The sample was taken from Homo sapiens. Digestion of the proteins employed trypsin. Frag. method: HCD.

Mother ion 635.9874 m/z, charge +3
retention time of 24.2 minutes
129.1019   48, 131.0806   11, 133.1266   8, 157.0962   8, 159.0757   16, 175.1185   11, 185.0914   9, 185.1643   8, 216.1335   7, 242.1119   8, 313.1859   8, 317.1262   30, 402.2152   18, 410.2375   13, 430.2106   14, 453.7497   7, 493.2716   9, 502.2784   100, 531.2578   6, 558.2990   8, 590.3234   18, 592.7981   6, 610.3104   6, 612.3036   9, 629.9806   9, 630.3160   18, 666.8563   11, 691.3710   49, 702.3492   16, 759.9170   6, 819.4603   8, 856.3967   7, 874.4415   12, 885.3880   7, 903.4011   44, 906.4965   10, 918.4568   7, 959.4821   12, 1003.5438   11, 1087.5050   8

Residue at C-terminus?
Arginine, written R.

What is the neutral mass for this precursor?
Computed: 1904.940 Da. Method: (m/z − 1.00728) × 3.

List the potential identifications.
ASDDGKLTDPSKTSNTIR
Confidence in the match: 0.99

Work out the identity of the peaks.
a2 at 131.0806, int. PS-CO at 157.0962, b2 at 159.0757, y1 at 175.1185, int. PS at 185.0914, int. SK at 216.1335, int. PSK at 313.1859, y7^2 at 410.2375, y8^2 at 453.7497, y9-H2O^2 at 493.2716, y9^2 at 502.2784, y5 at 590.3234, y11^2 at 610.3104, y17^3 at 612.3036, p-H2O^3 at 629.9806, p-NH3^3 at 630.3160, y12^2 at 666.8563, y6 at 691.3710, y7 at 819.4603, y16^2 at 874.4415, b9-H2O at 885.3880, b9 at 903.4011, y8 at 906.4965, y9 at 1003.5438